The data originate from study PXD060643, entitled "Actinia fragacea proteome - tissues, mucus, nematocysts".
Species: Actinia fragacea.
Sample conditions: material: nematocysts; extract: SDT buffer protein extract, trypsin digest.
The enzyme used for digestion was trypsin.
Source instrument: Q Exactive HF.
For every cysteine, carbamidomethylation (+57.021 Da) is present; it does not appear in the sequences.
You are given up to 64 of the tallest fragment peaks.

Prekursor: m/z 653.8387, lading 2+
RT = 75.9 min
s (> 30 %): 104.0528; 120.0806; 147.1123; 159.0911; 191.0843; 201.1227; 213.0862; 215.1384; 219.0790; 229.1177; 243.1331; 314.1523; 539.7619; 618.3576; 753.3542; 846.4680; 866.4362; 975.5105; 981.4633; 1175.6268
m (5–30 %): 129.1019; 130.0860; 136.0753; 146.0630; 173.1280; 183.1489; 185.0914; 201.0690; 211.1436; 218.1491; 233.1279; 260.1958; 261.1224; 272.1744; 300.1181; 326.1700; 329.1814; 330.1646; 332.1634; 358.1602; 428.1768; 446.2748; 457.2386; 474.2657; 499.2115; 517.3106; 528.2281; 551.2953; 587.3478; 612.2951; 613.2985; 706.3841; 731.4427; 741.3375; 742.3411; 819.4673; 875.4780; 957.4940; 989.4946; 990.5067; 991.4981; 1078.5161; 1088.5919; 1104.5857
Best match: MSLEDITAWIK (prob. 0.99)
Chemical formula: C59H95N13O18S
Monoisotopic mass: 1305.6639 Da
Precursor mass error: -0.8 ppm
Cleavages seen: 10 of 10
Measured neutral mass: 1305.663 Da
Order taken from the database: none
Ion assignments: imm. M at 104.0528, y(1)-H2O at 129.1019, y(1)-NH3 at 130.0860, y(1) at 147.1123, imm. W at 159.0911, a(2) at 191.0843, b(2)-H2O at 201.0690, b(2) at 219.0790, y(2) at 260.1958, b(3)-H2O at 314.1523, internal-SLE at 330.1646, b(3) at 332.1634, internal-LED at 358.1602, y(3) at 446.2748, y(4) at 517.3106, y(5) at 618.3576, y(6) at 731.4427, y(7) at 846.4680, y(8)-H2O at 957.4940, y(8) at 975.5105, y(9) at 1088.5919, y(10) at 1175.6268
Another precursor seems to contribute: LEPSDGAAILDTWLQQAK, 3+, precursor 652.67. Ions: y(2) at 218.1491, b(2) at 243.1331, y(4) at 474.2657, y(5) at 587.3478, b(8) at 741.3375, y(8) at 989.4946